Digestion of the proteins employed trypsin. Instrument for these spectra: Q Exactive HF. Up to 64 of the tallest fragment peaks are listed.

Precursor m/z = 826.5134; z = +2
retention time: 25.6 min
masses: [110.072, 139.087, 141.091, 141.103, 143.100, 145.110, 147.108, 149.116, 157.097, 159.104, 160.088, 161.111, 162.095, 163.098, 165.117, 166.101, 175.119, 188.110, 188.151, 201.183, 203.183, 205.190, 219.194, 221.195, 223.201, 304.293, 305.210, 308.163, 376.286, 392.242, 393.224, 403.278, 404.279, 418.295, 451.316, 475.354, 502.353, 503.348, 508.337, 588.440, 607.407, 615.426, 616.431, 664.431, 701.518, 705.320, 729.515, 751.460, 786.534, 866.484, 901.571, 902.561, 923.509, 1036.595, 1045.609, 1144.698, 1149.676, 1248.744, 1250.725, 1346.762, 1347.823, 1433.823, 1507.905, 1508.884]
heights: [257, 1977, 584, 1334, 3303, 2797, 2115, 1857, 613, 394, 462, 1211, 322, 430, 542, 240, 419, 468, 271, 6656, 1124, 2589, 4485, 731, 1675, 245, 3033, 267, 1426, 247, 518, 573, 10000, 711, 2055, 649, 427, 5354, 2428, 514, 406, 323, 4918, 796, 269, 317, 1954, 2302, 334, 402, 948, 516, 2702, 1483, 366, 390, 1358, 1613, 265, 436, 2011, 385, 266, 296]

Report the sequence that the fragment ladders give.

Given a precursor m/z of 826.5134 and a charge of 2+, the neutral mass equals 1651.012 Da.

y series, reading in from the C-terminus, initial value water plus a proton (19.018):
y1 451.316: +432.298 = K(+304.21)
y2 508.337: +57.021 = G
y3 607.407: +99.070 = V
y4 664.431: +57.024 = G
y5 751.460: +87.029 = S
y6 866.484: +115.024 = D
y7 923.509: +57.025 = G
y8 1036.595: +113.086 = L/I
y9 1149.676: +113.081 = L/I
y10 1248.744: +99.068 = V
What is left from the last y ion to MH+: 403.28 = V with the terminal +304.21

b ladder from the N-terminus, baseline proton = 1.007:
b1 404.279: +403.272 = V with the terminal +304.21
b2 503.348: +99.069 = V
b3 616.431: +113.083 = L/I
b4 729.515: +113.084 = L/I
b5 786.534: +57.019 = G
b6 901.571: +115.037 = D
b8 1045.609: +144.038 = perhaps G + S (order unknown)
Gap from the last b ion to MH+ - H2O: 588.40 = perhaps K(+304.21) + R (order unknown)

Assigned peptide [iTRAQ8plex]-VVLIGDSGVGK[iTRAQ8plex], theoretical mass 1651.013 Da. The mass differences alone cannot distinguish L from I.

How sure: 99%
Peak identities:
internal-GV	157.097
tag ion	305.210
a1	376.286
b1	404.279
y1	451.316
a2	475.354
b2	503.348
y2	508.337
a3	588.440
y3	607.407
b3	616.431
y4	664.431
a4	701.518
b4	729.515
y5	751.460
b5	786.534
y6	866.484
b6	901.571
y7	923.509
y8	1036.595
b8	1045.609
b9	1144.698
y9	1149.676
y10	1248.744